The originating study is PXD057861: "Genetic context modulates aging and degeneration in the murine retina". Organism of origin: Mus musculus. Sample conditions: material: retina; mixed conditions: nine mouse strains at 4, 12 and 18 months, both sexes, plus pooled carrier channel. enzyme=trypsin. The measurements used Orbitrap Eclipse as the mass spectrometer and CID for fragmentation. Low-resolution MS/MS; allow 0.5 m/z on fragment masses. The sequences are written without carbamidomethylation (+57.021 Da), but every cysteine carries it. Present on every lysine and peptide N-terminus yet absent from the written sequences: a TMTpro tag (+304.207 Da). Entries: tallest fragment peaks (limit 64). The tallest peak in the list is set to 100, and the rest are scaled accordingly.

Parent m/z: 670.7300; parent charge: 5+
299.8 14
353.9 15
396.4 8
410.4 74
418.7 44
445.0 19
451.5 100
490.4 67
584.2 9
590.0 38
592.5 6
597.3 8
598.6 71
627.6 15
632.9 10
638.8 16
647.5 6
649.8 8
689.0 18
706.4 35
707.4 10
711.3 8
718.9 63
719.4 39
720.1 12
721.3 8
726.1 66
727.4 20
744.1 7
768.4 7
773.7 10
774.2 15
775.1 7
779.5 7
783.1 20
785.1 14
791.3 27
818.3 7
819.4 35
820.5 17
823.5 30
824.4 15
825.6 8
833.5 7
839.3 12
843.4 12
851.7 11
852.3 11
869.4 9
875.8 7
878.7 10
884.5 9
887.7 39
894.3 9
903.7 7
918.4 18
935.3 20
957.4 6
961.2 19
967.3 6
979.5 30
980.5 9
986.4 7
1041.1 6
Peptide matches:
#1 LCQLCPGCGCSSTQPFFGYVGAFK 90%
PTMs: only the fixed ones | Chemical formula: C136[13C]14H227N33[15N]4O41S4 | Precursor error: +2.6 ppm | Intensity explained: 39% | Bond coverage: 8 of 23 | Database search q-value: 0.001 | Precursor neutral mass: 3348.614 Da | Residues whose order the peaks leave open: L1-Q3, P6-S12, P15-A22
Fragment matches:
451.5 y1
410.4 b4(2+)
598.6 y2
718.9 y10(2+)
706.4 b3
819.4 b4
979.5 b5
783.1 y11(2+)
820.5 b4 iso1
299.8 y2(2+)
707.4 b3 iso1
884.5 b13-18(2+)
980.5 b5 iso1
833.5 y12(2+)
957.4 b14(2+)